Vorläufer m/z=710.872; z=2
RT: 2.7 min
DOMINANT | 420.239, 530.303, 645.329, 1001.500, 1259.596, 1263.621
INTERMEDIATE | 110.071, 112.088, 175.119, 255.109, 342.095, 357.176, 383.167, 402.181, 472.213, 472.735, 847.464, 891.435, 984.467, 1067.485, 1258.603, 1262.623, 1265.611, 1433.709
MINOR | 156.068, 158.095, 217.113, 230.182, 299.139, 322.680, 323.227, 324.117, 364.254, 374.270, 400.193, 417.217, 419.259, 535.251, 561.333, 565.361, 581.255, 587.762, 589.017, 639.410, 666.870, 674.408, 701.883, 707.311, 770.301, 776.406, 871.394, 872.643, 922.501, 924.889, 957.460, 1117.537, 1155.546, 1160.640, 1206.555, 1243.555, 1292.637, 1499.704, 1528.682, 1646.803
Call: (tmtpro)-DLQDDIQNR, probability 99%
PTMs: a TMTpro tag on the N-terminus
Elemental formula: C52[13C]7H98N16[15N]2O22
Precursor neutral mass: 1419.729 Da
Ion assignments:
ion	m/z
y4	530.303
b1	420.239
y8	1001.500
y5	645.329
b5	891.435
y1	175.119
y8-NH3	984.467
LQD internal	357.176
immonium R-NH3	112.088
y3-NH3	400.193
y7-NH3	871.394
y3	417.217
b4	776.406
y1-NH3	158.095

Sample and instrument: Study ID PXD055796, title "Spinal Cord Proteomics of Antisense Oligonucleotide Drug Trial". In terms of species, the sample is from Homo sapiens. Experimental condition: run type: fraction series; material: spinal cord tissue; extract: high-pH reversed-phase peptide fraction; fraction: 24. Enzyme: trypsin. Mass spectrometer: Orbitrap Astral. Fragmentation method: HCD.